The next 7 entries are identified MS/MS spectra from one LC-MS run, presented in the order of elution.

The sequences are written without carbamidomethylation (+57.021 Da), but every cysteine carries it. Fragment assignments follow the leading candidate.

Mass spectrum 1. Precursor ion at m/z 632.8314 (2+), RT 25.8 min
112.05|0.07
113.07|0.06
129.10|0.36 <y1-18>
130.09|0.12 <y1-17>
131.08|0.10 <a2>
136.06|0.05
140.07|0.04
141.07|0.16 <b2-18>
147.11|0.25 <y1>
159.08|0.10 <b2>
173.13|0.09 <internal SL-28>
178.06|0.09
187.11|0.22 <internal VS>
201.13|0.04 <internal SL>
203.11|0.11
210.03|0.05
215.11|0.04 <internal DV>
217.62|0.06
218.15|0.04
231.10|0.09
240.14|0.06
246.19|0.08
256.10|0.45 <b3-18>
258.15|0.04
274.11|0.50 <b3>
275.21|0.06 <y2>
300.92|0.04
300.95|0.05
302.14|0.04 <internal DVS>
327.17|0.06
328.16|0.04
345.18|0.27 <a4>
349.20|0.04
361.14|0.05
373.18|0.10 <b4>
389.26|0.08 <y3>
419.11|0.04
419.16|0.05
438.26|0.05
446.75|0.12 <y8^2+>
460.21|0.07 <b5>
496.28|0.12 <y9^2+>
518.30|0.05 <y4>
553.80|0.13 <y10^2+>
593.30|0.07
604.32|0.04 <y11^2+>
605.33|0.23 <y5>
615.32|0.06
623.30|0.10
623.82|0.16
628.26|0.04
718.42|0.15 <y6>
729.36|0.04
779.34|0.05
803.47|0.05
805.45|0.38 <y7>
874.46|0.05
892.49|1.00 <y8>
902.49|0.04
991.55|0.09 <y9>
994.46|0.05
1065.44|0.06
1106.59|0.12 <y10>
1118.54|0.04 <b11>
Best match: GTDVSSLSENKK
Probability correct: 0.99
Residues the ladder does not order: none

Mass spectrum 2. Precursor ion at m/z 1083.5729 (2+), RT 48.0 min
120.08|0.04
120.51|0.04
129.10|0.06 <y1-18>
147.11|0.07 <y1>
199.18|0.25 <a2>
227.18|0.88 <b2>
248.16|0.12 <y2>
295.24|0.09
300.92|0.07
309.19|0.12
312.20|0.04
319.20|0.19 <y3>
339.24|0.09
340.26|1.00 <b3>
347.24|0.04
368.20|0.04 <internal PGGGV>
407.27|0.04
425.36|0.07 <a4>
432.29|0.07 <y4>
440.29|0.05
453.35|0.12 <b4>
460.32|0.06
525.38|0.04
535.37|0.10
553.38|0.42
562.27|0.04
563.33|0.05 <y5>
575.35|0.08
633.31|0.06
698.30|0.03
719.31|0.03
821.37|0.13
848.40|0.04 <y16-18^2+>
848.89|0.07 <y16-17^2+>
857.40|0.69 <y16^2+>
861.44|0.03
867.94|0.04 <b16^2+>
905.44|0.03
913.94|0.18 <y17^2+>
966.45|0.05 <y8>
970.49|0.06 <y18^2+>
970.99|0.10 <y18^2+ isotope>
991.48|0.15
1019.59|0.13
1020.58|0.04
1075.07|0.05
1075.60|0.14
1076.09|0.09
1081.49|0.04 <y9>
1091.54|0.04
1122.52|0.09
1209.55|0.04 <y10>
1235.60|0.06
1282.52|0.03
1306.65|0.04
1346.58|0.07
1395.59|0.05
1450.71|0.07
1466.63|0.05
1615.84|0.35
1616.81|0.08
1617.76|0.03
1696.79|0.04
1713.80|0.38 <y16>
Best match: IIILPGGGVHQDNCEMIATK
Probability correct: 0.99
Residues the ladder does not order: P5-H10, N13-E15

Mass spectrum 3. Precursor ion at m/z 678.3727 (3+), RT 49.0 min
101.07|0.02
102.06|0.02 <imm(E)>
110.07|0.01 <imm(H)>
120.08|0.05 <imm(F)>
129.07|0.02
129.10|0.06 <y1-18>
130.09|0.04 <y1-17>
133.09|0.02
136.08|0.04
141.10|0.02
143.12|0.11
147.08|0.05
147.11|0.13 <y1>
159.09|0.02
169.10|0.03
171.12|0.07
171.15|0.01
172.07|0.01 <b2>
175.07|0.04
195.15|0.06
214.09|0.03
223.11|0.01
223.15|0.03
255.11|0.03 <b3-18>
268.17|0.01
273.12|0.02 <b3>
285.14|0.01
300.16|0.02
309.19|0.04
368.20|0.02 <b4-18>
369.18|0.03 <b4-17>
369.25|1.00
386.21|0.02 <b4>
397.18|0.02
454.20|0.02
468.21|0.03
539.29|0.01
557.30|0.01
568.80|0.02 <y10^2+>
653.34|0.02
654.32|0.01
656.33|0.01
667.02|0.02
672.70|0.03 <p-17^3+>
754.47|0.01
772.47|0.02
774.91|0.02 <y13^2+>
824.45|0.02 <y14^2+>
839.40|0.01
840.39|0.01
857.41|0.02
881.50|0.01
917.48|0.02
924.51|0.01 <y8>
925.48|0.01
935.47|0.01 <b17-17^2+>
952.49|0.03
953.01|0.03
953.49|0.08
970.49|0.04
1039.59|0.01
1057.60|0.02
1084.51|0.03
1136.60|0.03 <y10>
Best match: NGTIVHFKPDETIFSTVK
Probability correct: 0.90
Residues the ladder does not order: N1-G2, H6-K8, P9-D10, E11-V17

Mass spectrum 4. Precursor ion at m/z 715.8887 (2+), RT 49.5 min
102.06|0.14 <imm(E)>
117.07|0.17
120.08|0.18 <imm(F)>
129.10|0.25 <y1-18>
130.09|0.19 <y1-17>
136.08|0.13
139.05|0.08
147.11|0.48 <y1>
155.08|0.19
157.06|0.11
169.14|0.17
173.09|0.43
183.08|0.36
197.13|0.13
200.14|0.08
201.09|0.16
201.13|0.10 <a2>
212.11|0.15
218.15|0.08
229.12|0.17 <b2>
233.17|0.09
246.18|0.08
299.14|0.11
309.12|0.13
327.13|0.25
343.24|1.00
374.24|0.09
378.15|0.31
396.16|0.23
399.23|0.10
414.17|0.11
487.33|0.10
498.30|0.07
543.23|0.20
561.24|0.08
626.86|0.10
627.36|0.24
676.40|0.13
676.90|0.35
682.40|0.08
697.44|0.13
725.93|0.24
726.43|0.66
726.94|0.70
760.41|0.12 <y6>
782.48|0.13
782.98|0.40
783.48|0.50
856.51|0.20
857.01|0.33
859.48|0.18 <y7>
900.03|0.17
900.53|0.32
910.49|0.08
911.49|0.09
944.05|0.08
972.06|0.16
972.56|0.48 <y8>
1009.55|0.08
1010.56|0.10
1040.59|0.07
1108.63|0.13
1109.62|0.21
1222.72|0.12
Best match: IDETIVFHSLEK
Probability correct: 0.90
Residues the ladder does not order: I1-D2, E3-T4, F7-E11

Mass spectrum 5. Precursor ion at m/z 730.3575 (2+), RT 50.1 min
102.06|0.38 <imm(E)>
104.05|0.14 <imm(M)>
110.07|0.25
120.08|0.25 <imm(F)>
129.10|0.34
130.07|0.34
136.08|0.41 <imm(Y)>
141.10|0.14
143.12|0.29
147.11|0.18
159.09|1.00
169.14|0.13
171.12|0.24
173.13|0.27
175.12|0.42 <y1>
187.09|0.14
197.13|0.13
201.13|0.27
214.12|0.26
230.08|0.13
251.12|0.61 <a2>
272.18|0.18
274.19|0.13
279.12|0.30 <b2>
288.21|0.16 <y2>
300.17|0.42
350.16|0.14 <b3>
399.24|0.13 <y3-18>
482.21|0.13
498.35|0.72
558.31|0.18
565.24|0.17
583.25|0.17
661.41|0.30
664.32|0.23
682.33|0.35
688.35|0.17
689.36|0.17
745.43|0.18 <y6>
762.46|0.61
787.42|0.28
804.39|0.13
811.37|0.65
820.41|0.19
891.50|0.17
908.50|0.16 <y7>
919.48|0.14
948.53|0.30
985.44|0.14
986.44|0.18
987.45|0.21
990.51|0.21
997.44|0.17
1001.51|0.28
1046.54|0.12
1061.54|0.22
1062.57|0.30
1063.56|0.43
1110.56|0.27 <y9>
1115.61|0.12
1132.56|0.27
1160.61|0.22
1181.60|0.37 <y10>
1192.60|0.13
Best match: MFASDYSQIELR
Probability correct: 0.99
Residues the ladder does not order: M1-F2, S4-D5, S7-E10
Probable second peptide in the scan: GGVIMDVVNAEQAR [z=2] - b3 214.12, y6 688.35, y7 787.42, y9 1001.51, y10 1132.56

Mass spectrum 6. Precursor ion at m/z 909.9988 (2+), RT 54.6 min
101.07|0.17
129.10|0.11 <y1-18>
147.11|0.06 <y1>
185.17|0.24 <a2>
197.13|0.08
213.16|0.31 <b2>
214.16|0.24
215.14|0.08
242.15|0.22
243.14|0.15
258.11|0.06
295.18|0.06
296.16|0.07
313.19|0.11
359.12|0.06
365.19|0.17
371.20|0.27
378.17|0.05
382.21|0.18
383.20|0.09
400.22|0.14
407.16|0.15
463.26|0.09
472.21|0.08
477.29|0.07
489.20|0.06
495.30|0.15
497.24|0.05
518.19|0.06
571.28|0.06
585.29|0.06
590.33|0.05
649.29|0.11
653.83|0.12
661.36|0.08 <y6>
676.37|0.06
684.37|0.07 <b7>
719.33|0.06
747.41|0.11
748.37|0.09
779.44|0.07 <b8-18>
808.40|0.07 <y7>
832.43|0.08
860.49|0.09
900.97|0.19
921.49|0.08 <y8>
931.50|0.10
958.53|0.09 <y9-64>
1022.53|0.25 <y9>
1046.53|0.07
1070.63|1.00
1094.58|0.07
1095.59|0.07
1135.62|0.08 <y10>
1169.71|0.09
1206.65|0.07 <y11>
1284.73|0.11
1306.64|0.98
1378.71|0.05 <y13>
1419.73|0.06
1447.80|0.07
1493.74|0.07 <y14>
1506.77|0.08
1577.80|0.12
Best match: LVIDGDAITLM[+15.9949]ASENLK
Probability correct: 0.90
Residues the ladder does not order: L1-V2, G5-D6, A12-L16
Probable second peptide in the scan: LEQYDVPIIANVAGSTK [z=2] - b2 243.14, b3 371.20, y5 463.26, b5 649.29, y7 676.37, y8 747.41, b6 748.37, y9 860.49, y11 1070.63, y12 1169.71, y13 1284.73, y14 1447.80

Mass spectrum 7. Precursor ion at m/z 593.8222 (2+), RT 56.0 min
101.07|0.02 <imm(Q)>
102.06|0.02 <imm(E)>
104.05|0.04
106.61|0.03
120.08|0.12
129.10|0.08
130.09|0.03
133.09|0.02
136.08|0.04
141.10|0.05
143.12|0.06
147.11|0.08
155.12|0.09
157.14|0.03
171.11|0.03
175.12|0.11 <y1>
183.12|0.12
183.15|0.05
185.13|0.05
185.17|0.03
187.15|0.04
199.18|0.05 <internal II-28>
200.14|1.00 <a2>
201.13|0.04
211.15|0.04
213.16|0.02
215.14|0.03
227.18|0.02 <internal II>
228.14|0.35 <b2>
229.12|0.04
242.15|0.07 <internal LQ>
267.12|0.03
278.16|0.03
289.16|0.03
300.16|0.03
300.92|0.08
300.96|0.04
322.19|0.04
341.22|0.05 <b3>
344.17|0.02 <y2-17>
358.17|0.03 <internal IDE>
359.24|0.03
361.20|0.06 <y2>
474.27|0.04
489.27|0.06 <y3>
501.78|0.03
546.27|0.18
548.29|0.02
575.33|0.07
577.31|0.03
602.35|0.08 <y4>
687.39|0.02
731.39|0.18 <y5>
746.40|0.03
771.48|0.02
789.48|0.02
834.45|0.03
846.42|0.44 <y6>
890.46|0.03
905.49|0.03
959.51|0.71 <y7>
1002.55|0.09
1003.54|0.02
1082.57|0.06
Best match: NIIDELQWR
Probability correct: 0.99
Residues the ladder does not order: N1-I2

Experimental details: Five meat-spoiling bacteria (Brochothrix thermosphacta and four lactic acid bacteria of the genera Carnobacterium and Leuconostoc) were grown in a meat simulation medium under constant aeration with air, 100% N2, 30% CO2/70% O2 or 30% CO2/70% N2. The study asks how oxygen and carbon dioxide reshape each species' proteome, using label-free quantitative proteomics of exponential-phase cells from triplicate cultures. Sample details: material: bacterial cells; medium: meat simulation medium; time: exponential growth phase. Proteolytic enzyme: trypsin. Measured on Q Exactive HF-X (HCD).